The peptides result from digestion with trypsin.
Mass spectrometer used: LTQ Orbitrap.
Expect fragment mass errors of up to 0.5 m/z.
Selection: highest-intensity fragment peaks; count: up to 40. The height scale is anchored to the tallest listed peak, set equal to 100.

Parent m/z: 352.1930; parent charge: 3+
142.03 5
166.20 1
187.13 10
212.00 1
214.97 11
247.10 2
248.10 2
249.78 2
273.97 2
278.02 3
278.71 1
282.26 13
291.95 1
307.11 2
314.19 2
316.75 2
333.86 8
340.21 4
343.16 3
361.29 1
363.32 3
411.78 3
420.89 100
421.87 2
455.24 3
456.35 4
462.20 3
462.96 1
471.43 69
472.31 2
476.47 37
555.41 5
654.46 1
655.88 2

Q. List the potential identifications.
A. ITDAVGHSVR
Conf.: 99%
Close rivals: none

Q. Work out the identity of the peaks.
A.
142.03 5 ?
166.20 1 ?
187.13 10 a(2)
212.00 1 ?
214.97 11 b(2)
247.10 2 ?
248.10 2 ?
249.78 2 ?
273.97 2 ?
278.02 3 y(5)²⁺
278.71 1 ?
282.26 13 ?
291.95 1 ?
307.11 2 ?
314.19 2 ?
316.75 2 ?
333.86 8 ?
340.21 4 ?
343.16 3 y(3)-H2O
361.29 1 ?
363.32 3 y(7)²⁺
411.78 3 y(8)-H2O²⁺
420.89 100 y(8)²⁺
421.87 2 ?
455.24 3 ?
456.35 4 ?
462.20 3 y(9)-H2O²⁺
462.96 1 ?
471.43 69 y(9)²⁺
472.31 2 ?
476.47 37 ?
555.41 5 ?
654.46 1 ?
655.88 2 ?

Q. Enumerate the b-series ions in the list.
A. b2.

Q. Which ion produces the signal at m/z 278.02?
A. m/z 278.02: y(5)²⁺, the last 5 residues (GHSVR), charge 2+.

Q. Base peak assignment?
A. The signal at m/z 420.89 corresponds to y(8)²⁺, namely the last 8 residues (DAVGHSVR), charge 2+.